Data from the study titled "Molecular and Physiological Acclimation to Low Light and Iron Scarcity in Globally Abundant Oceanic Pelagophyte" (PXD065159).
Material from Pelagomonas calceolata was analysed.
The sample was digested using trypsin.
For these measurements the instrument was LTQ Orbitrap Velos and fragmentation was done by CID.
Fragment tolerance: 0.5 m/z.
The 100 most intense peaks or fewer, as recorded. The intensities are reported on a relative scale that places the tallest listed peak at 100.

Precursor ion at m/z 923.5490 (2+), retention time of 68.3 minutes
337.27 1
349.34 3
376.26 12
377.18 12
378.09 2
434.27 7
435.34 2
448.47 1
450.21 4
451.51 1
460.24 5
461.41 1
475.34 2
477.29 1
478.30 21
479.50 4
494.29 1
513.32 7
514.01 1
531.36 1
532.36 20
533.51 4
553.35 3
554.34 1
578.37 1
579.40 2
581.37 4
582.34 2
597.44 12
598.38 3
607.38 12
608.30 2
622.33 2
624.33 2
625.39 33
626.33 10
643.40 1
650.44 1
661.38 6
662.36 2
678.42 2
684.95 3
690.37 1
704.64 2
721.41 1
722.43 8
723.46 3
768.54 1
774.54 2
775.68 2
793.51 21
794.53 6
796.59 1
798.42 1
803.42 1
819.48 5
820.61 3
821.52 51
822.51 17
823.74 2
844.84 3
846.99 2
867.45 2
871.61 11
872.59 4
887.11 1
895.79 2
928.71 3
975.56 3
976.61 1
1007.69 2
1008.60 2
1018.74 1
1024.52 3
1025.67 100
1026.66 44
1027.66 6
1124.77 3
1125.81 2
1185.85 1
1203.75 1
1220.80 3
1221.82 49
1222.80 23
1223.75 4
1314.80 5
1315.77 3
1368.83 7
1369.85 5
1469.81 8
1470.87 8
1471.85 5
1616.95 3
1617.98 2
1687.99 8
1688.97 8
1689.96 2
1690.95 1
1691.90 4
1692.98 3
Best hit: [TMT6plex]-FTFPVPGPLEGVK[TMT6plex]
P(correct): 99%
Calculated mass: 1845.0806 Da
Precursor error: +1.5 ppm
Intensity explained: 79%
Bonds covered: 12 of 12
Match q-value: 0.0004
From protein: ABC transporter domain-containing protein (PECAL_6P13960, A0A8J2X444)
Protein's organism: Pelagomonas calceolata
Neutral mass: 1845.083 Da
Order not fixed by the main ion series: none
Assigned peaks: a1 at 349.34, y1 at 376.26, a2 at 450.21, b2-18 at 460.24, b2-18 13C at 461.41, y2 at 475.34, b2 at 478.30, b2 13C at 479.50, y8^2+ at 513.32, y3 at 532.36, y3 13C at 533.51, a3 at 597.44, b3-18 at 607.38, b3-18 13C at 608.30, b3 at 625.39, b3 13C at 626.33, y4 at 661.38, y4 13C at 662.36, y11^2+ at 684.95, b4 at 722.43, b4 13C at 723.46, y5 at 774.54, a5 at 793.51, b5 at 821.52, b5 13C at 822.51, y6 at 871.61, y6 13C at 872.59, y7 at 928.71, b7 at 975.56, b7 13C at 976.61, y8-18 at 1007.69, y8 at 1025.67, y8 13C at 1026.66, y9 at 1124.77, y9 13C at 1125.81, y10 at 1221.82, y10 13C at 1222.80, b10 at 1314.80, b10 13C at 1315.77, y11 at 1368.83, y11 13C at 1369.85, y12 at 1469.81, b12 at 1470.87, b12 13C at 1471.85